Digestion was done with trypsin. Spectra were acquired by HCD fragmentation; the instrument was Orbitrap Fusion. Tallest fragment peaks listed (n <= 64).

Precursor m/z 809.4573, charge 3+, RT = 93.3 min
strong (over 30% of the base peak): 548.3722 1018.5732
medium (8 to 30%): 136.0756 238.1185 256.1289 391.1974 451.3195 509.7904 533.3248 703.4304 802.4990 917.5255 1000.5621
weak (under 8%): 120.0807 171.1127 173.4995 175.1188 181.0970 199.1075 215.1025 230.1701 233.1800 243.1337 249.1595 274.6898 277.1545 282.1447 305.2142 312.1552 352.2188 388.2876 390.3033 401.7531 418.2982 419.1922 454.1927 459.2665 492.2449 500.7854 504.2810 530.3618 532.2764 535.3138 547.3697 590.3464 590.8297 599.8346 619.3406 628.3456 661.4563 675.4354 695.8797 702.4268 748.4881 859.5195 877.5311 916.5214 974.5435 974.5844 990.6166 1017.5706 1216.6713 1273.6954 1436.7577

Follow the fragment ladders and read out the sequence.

Precursor m/z 809.4573, charge 3+, neutral mass 2425.350 Da.

y series | from C-terminus | start H2O + H+ (19.018):
y1 451.3195: +432.3017 = K(+304.21)
y2 548.3722: +97.0527 = P
y3 661.4563: +113.0841 = L/I
y4 748.4881: +87.0318 = S
y5 877.5311: +129.0430 = E
y6 990.6166: +113.0855 = L/I
What is left from the last y ion to MH+: 1435.74 = residues not identified by this step

b-ion ladder, read starting at the N-terminus, from a single proton (1.007):
b1 418.2982: +417.2909 = L/I with the terminal +304.21
b2 533.3248: +115.0266 = D
b3 590.3464: +57.0216 = G
b4 703.4304: +113.0840 = L/I
b5 802.4990: +99.0686 = V
b6 917.5255: +115.0265 = D
b7 1018.5732: +101.0477 = T
b9 1216.6713: +198.0981 = a gap that could be P + T
b10 1273.6954: +57.0241 = G
b11 1436.7577: +163.0623 = Y

Result: [+304.2071]-LDGLVDT{198.0981}GYLESLPK[+304.2071], incomplete where a mass is shown. L = Leu or Ile.

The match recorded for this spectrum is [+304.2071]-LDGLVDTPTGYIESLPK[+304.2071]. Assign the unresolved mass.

198.0981: PT, 198.100 by calculation
Total: 2425.360 Da calculated, 2425.350 Da from the precursor.

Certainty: 99%
Labelled peaks: immonium Y 136.0756 | internal-GL 171.1127 | internal-TP-H2O 181.0970 | internal-TP 199.1075 | internal-VD 215.1025 | internal-PTG-H2O 238.1185 | internal-IE 243.1337 | internal-YI-CO 249.1595 | internal-PTG 256.1289 | y2^2+ 274.6898 | internal-YI 277.1545 | whole tag 305.2142 | a1 390.3033 | b1 418.2982 | internal-PTGY 419.1922 | y1 451.3195 | y2-H2O 530.3618 | internal-PTGYI 532.2764 | b2 533.3248 | y2 548.3722 | b3 590.3464 | y3 661.4563 | a4 675.4354 | b4 703.4304 | y4 748.4881 | b5 802.4990 | y5-H2O 859.5195 | y5 877.5311 | b6 917.5255 | y6 990.6166 | b7-H2O 1000.5621 | b7 1018.5732 | b9 1216.6713 | b10 1273.6954 | b11 1436.7577